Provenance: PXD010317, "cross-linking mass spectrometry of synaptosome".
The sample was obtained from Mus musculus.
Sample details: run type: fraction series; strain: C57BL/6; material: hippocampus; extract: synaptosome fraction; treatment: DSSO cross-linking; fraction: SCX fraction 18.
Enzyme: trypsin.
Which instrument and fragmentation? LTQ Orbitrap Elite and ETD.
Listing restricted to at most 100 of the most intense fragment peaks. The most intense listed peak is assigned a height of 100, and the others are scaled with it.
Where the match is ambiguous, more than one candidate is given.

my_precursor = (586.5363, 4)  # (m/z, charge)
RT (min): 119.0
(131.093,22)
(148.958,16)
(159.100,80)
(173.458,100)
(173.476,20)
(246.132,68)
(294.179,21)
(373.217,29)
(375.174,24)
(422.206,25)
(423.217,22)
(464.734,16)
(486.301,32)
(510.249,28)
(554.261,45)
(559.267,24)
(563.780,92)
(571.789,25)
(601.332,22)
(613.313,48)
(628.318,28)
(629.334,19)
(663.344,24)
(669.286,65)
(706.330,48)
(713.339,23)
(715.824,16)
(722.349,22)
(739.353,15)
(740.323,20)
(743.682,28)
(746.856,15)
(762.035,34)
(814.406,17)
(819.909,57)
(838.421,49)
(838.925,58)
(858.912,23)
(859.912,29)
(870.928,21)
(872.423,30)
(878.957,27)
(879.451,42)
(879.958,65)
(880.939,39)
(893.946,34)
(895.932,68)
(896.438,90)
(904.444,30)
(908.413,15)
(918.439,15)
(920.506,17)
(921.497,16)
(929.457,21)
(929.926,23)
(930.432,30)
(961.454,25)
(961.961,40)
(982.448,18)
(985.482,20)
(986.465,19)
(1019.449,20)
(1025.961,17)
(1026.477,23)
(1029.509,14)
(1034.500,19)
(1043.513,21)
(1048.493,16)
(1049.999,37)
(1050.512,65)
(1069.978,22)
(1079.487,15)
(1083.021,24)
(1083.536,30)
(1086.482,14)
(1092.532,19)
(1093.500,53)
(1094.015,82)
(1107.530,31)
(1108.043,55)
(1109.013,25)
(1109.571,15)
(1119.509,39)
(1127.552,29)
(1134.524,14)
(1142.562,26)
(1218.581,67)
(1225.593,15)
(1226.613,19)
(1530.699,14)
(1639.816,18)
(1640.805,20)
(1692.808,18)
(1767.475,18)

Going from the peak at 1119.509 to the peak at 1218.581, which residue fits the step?
The spacing comes out at 99.072. That corresponds to valine (V), residue mass 99.068.

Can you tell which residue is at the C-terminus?
Arginine, written R.

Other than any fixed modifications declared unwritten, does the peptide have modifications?
None to report.

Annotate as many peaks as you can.
y_10 (1142.56), z_1 +R (159.10), z_2 +S (246.13), z_3 +E (375.17), z_5 +RP (628.32), z_6 +W (814.41), z_8++ +GG (464.73), z_10++ +TP (563.78), z_11 +V (1225.59), z_11++ (613.31), z_15++ (838.42), z_16++ +D (895.93), z_17++ +M (961.45), z_18++ +E (1025.96), c_2 +YL (294.18), c_3 +E (423.22), c_4 +M (554.26), c_5 +D (669.29), c_6 +A (740.32), c_8 +LE (982.45), c_9 +H (1119.51), c_10 +V (1218.58), c_14 (1530.70), c_15++ +W (858.91), c_17++ +RP (985.48), c_18++ +E (1050.00), c_19++ +S (1093.50), z_5+H (629.33), z_8+H (929.46), z_10+H (1127.55), z_11+H (1226.61), z_15++ isotope (838.93), z_16++ isotope (896.44), z_17++ isotope (961.96)

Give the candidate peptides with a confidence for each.
YLEMDALEHVTPGGWRPESR
Match confidence: secure, 99%
Alternatives: n/a

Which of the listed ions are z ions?
z1, z2, z3, z5, z6, z8, z10, z11, z15, z16, z17 and z18.

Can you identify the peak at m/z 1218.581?
The signal at m/z 1218.581 corresponds to c_10, namely the first 10 residues (YLEMDALEHV), charge 1+.

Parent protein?
TNFAIP3-interacting protein 2 (Tnip2, Q99JG7), residues 362 to 381.